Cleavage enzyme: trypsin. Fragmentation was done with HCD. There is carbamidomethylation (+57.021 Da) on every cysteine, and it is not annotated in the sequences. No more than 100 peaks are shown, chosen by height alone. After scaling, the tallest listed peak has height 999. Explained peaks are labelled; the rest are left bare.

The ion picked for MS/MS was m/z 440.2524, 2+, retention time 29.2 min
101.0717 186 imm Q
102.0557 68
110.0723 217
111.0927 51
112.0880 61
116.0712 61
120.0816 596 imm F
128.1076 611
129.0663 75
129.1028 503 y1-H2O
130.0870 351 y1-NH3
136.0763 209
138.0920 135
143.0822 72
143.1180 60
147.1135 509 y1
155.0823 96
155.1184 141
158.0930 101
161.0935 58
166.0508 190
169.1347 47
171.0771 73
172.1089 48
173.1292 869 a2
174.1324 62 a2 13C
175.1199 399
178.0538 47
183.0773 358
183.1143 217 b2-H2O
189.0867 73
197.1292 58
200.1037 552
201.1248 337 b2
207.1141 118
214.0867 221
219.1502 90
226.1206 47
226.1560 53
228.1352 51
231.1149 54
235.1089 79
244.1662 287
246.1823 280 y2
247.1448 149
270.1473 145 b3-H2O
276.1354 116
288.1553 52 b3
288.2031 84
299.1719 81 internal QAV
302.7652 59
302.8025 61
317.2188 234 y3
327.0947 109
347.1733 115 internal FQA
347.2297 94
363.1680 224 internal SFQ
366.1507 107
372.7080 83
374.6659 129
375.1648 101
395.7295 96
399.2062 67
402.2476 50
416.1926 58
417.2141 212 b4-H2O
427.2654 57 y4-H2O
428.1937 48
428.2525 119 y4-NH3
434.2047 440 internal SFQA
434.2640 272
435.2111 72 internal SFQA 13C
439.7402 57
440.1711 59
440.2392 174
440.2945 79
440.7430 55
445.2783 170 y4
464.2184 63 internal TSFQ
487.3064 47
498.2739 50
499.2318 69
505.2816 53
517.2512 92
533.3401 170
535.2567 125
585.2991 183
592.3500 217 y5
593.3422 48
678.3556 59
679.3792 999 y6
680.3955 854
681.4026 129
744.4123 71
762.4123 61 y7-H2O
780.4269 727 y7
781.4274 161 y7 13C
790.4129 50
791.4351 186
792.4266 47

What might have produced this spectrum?
VTSFQAVK
Match confidence: secure